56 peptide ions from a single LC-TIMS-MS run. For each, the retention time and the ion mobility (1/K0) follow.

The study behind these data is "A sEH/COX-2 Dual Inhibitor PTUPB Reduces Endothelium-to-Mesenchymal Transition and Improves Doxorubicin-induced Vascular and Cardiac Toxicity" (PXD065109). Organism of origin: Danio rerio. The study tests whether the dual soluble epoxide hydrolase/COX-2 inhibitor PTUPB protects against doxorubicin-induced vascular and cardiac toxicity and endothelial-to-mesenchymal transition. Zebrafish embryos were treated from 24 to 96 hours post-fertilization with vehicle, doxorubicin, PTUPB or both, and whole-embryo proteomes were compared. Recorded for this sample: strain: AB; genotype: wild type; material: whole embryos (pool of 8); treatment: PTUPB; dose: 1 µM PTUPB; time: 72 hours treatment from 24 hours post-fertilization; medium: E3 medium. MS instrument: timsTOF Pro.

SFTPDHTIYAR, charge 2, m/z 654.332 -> 1/K0 0.937, RT 63.6 min
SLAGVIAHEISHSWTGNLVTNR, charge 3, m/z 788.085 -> 1/K0 0.934, RT 69.2 min
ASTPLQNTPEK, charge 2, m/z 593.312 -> 1/K0 0.856, RT 22.8 min
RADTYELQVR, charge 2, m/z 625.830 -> 1/K0 0.913, RT 62.6 min
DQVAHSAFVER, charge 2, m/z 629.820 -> 1/K0 0.915, RT 24.5 min
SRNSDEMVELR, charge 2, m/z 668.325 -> 1/K0 0.932, RT 26.5 min
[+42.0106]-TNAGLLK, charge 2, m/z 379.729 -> 1/K0 0.762, RT 19.0 min
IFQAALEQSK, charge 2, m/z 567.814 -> 1/K0 0.849, RT 31.1 min
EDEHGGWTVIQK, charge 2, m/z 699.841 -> 1/K0 0.937, RT 29.9 min
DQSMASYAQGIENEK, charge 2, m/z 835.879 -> 1/K0 1.007, RT 44.4 min
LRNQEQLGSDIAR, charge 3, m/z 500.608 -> 1/K0 0.756, RT 25.4 min
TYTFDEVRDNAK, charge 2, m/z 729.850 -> 1/K0 0.972, RT 60.5 min
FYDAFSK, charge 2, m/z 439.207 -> 1/K0 0.772, RT 31.6 min
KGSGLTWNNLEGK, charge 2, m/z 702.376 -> 1/K0 0.930, RT 33.2 min
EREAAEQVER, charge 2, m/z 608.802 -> 1/K0 0.844, RT 17.3 min
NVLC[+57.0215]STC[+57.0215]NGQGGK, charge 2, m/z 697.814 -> 1/K0 0.915, RT 21.3 min
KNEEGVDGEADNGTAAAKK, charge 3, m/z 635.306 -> 1/K0 0.870, RT 17.9 min
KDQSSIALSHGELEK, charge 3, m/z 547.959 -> 1/K0 0.833, RT 25.6 min
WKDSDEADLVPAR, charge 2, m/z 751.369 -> 1/K0 0.969, RT 62.7 min
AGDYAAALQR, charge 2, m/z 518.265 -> 1/K0 0.818, RT 27.0 min
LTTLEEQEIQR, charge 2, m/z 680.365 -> 1/K0 0.926, RT 47.5 min
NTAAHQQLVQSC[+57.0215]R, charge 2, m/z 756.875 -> 1/K0 0.981, RT 20.0 min
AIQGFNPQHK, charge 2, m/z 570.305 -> 1/K0 0.884, RT 23.7 min
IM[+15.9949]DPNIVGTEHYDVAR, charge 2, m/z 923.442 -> 1/K0 1.088, RT 62.2 min
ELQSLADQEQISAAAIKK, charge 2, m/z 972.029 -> 1/K0 1.169, RT 62.5 min
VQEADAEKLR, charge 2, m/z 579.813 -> 1/K0 0.888, RT 21.1 min
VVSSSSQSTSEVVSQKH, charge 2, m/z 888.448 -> 1/K0 1.122, RT 21.0 min
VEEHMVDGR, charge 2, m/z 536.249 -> 1/K0 0.827, RT 19.6 min
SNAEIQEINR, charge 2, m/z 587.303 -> 1/K0 0.843, RT 24.4 min
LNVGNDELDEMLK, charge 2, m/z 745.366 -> 1/K0 0.967, RT 61.5 min
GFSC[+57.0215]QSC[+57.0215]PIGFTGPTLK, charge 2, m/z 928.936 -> 1/K0 1.089, RT 60.0 min
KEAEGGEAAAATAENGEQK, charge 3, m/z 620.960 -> 1/K0 0.900, RT 19.1 min
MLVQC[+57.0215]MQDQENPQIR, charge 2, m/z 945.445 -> 1/K0 1.071, RT 52.6 min
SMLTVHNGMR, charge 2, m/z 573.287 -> 1/K0 0.892, RT 26.1 min
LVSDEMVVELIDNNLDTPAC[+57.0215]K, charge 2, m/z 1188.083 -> 1/K0 1.241, RT 67.4 min
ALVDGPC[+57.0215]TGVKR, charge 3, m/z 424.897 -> 1/K0 0.729, RT 24.9 min
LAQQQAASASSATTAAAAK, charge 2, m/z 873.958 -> 1/K0 1.070, RT 23.0 min
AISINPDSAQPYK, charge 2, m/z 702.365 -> 1/K0 0.943, RT 50.0 min
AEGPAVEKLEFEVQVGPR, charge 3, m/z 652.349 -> 1/K0 0.828, RT 67.7 min
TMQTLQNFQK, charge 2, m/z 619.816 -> 1/K0 0.891, RT 30.0 min
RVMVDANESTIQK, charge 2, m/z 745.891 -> 1/K0 0.980, RT 24.8 min
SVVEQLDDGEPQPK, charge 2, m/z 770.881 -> 1/K0 0.974, RT 46.3 min
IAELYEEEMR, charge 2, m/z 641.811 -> 1/K0 0.902, RT 54.8 min
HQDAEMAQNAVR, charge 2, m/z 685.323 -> 1/K0 0.907, RT 20.7 min
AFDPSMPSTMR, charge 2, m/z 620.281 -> 1/K0 0.852, RT 54.5 min
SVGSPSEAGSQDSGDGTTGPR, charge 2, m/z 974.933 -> 1/K0 1.048, RT 21.0 min
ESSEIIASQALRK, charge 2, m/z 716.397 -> 1/K0 1.001, RT 29.2 min
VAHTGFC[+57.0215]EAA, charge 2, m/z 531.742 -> 1/K0 0.806, RT 24.1 min
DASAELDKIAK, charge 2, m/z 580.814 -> 1/K0 0.885, RT 29.5 min
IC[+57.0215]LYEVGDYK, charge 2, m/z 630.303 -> 1/K0 0.892, RT 57.8 min
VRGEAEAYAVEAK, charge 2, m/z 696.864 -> 1/K0 0.969, RT 23.7 min
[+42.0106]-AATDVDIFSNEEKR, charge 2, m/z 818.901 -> 1/K0 1.069, RT 56.7 min
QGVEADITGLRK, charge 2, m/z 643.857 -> 1/K0 0.924, RT 62.1 min
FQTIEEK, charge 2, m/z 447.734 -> 1/K0 0.768, RT 23.6 min
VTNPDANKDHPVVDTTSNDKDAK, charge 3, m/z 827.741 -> 1/K0 0.905, RT 20.6 min
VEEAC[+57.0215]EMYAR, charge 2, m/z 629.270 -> 1/K0 0.894, RT 25.0 min